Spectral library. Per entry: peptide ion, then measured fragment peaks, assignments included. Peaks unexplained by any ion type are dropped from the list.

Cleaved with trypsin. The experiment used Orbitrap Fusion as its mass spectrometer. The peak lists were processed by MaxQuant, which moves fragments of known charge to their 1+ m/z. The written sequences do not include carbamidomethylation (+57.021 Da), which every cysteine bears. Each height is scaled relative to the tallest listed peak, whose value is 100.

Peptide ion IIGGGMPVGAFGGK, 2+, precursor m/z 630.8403
	120.081,24 <imm(F)>
	129.102,45 <y1-H2O>
	130.086,28 <y1-NH3>
	147.113,42 <y1>
	172.071,2 <int. GGG>
	199.180,100 <a2>
	204.135,2 <y2>
	227.175,20 <b2>
	261.156,6 <y3>
	276.135,7 <int. GAF>
	285.156,4 <int. IGGG>
	303.113,7 <int. GGGM>
	325.186,4 <int. PVGA>
	408.224,14 <y4>
	479.261,5 <y5>
	536.283,24 <y6>
	732.404,73 <y8>
	977.489,3 <y11>
	1034.509,62 <y12>
Confidence in the match: 0.99

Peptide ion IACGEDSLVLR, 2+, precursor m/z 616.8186
	133.043,65 <imm(C(cam))>
	157.134,50 <a2>
	173.128,7 <int. SL-CO>
	175.120,27 <y1>
	185.129,32 <b2>
	201.123,15 <int. SL>
	204.078,4 <int. AC-CO>
	218.060,15 <int. CG>
	232.075,13 <int. AC>
	288.203,19 <y2>
	347.100,11 <int. CGE>
	387.272,15 <y3>
	462.129,7 <int. CGED>
	500.359,8 <y4>
	524.759,17 <y9(2+)>
	587.388,35 <y5>
	702.417,33 <y6>
	831.454,21 <y7>
	870.459,6 <y8-H2O>
	888.477,100 <y8>
	1031.470,5 <y9-NH3>
	1048.505,54 <y9>
	1119.537,22 <y10>
Confidence in the match: 0.99